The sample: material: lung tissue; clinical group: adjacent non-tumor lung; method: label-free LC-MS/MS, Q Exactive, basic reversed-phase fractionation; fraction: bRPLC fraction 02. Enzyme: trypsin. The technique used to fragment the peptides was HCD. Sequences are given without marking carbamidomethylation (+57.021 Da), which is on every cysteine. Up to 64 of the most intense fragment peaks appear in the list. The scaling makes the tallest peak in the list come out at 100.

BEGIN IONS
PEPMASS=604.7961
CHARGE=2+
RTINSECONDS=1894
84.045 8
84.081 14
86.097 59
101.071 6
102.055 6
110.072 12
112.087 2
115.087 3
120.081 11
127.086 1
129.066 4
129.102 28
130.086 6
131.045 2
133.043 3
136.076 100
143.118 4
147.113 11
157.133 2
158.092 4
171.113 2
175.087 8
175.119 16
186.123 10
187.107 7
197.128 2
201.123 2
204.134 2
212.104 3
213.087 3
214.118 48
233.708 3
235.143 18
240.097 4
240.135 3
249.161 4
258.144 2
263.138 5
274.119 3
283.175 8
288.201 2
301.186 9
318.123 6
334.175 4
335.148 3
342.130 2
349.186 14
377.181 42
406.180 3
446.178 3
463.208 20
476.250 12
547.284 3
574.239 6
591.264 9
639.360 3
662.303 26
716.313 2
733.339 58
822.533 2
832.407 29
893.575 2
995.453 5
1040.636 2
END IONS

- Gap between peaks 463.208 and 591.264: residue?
  The gap equals 128.056 and corresponds to glutamine (Q), which has a residue mass of 128.059.

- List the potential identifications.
  (carb)-GLYVAAQGACR, probability 99%

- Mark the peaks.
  [(175.119, "y1"), (335.148, "y2"), (463.208, "y4"), (591.264, "y5"), (662.303, "y6"), (733.339, "y7"), (832.407, "y8"), (214.118, "b2"), (377.181, "b3"), (476.250, "b4"), (547.284, "b5"), (158.092, "y1-NH3"), (318.123, "y2-NH3"), (446.178, "y4-NH3"), (574.239, "y5-NH3"), (716.313, "y7-NH3"), (186.123, "a2"), (349.186, "a3"), (129.066, "internal-GA"), (143.118, "internal-VA-CO"), (171.113, "internal-VA"), (235.143, "internal-YV-CO"), (263.138, "internal-YV"), (334.175, "internal-YVA"), (84.045, "Q-NH3 immonium"), (86.097, "L/I immonium"), (101.071, "Q immonium"), (112.087, "R-NH3 immonium"), (133.043, "C(cam) immonium"), (136.076, "Y immonium")]